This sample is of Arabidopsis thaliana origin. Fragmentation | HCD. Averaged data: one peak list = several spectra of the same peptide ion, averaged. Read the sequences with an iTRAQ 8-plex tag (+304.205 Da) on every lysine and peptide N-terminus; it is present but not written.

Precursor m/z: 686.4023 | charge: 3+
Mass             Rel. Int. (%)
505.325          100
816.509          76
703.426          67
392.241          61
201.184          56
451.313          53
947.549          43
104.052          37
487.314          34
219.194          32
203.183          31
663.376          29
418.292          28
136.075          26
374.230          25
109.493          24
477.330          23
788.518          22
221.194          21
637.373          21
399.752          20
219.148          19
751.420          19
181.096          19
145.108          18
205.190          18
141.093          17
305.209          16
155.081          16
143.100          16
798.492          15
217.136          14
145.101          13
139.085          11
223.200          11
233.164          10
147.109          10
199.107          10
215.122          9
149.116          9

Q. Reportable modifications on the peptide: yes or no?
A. No.

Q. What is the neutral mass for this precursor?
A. 2056.185 Da. Working: subtract the proton mass 1.00728 from the m/z, then multiply by 3.

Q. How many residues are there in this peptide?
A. The peptide has 13 residues.

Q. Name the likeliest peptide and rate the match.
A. SIPTIMIFVNGEK, very strong

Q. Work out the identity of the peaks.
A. imm(M) (104.052); PT-18 internal (181.096); PT internal (199.107); cleaved tag (305.209); b(1) (392.241); y(1) (451.313); a(2) (477.330); b(2)-18 (487.314); b(2) (505.325); y(3) (637.373); b(4) (703.426); y(4) (751.420); a(5) (788.518); b(5)-18 (798.492); b(5) (816.509); b(6) (947.549)

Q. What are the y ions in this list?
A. y1, y3 and y4.

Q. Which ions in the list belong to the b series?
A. b1, b2, b4, b5 and b6.

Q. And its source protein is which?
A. Thioredoxin M1, chloroplastic (At1g03680, O48737), residues 146 to 158.

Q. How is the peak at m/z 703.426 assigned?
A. The ion b(4) accounts for m/z 703.426: the first 4 residues (SIPT), charge 1+.